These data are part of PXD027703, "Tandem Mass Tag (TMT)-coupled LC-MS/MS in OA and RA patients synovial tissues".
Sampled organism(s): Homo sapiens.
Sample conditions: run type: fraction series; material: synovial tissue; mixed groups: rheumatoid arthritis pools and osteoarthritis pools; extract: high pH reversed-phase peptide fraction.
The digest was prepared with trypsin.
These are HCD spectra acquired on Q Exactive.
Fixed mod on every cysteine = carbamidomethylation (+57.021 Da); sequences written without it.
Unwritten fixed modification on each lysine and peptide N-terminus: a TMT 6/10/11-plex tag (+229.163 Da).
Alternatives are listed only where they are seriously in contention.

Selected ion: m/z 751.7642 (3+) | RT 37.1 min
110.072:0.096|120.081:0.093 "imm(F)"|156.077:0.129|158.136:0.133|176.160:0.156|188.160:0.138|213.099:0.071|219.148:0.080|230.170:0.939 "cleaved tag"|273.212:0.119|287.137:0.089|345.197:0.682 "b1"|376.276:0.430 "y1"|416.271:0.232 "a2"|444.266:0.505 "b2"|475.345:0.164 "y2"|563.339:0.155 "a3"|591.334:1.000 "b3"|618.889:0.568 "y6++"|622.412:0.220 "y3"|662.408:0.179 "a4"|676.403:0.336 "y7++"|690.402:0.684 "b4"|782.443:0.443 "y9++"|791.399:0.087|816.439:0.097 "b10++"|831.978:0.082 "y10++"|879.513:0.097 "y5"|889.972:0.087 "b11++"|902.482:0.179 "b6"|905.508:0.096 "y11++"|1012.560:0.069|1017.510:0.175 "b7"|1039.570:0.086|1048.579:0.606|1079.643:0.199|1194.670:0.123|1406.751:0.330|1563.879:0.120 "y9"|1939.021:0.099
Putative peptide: DVFVPDDKQEFVK
Certainty: 99%
Close rivals: n/a
Elemental formula: C96[13C]12H168N19[15N]3O29; Error: +2.1 ppm; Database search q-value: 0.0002; Source protein: Myosin-7 (MYH7, P12883); Position in protein: 36-48; Protein's organism: Homo sapiens; Residues whose order the peaks leave open: P5-D6, Q9-E10